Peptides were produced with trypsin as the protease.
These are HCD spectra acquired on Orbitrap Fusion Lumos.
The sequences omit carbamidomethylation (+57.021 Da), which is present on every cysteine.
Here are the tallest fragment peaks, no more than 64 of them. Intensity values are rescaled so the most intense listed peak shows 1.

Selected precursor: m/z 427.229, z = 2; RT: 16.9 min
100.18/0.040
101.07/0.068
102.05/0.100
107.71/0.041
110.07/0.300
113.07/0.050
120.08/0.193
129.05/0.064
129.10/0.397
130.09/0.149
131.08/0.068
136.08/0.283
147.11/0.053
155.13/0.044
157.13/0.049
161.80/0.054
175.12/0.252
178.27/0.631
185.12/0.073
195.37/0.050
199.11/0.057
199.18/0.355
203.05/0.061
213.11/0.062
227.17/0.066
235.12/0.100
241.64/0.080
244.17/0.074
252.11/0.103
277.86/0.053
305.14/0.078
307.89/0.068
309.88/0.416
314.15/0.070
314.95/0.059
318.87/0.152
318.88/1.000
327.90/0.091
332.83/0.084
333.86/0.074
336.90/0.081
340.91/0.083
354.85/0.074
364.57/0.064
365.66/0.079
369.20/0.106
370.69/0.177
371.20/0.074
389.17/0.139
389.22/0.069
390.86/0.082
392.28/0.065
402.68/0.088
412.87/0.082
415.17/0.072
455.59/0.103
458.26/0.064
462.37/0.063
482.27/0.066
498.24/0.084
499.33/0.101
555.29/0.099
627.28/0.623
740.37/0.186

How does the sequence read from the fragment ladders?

Neutral precursor mass: 852.443 Da, from m/z 427.229 at charge 2+.

Start at 19.018 (water plus a proton) and follow the y series from the C-terminus:
y1 175.12: +156.10 = R
y3 369.20: +194.08 = possibly G + H
y4 498.24: +129.04 = E
y5 627.28: +129.04 = E
y6 740.37: +113.09 = L/I
Intact peptide (MH+) less the final y ion: 113.08 = L/I

These steps get as far as LLEE[194.08 Da]R, leaving the gaps open. Leu and Ile weigh the same, so both are written L.

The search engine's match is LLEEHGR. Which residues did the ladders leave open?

- HG: calculated 194.080, observed 194.08
The peptide's calculated mass is 852.445 Da.

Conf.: fairly confident
Fragment ions: 102.05 = Imm-E, 110.07 = Imm-H, 175.12 = y1, 199.18 = a2, 227.17 = b2, 305.14 = y5-H2O^2, 314.15 = y5^2, 369.20 = y3, 370.69 = y6^2, 498.24 = y4, 627.28 = y5, 740.37 = y6